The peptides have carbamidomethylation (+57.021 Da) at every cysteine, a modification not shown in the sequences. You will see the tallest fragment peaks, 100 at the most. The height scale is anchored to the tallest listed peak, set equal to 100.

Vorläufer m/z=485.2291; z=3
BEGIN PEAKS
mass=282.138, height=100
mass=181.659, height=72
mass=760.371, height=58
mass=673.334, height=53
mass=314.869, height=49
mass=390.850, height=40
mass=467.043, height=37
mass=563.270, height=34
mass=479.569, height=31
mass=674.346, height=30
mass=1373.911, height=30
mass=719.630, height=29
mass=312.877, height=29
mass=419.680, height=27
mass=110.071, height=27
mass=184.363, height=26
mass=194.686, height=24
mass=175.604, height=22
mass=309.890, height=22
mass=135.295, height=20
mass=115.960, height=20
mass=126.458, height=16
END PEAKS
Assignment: HRPGDMSGGQQQR (prob. 90%)
Elemental formula: C56H92N24O20S
Mass error: +1.0 ppm
Intensity explained: 38%
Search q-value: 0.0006
Protein's organism: Mycobacterium tuberculosis
Measured neutral mass: 1452.665 Da
Residues whose order the peaks leave open: H1-D5, G9-R13
Peak identities: 673.33: y6 | 760.37: y7 | 563.27: b5 | 282.14: b5^2+ | 419.68: b8^2+ | 110.07: imm(H)

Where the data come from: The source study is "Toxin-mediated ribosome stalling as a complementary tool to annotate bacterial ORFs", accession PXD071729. Organism: Mycobacterium tuberculosis H37Rv. Proteins were subjected to digestion with trypsin. The peptides were measured on Orbitrap Eclipse.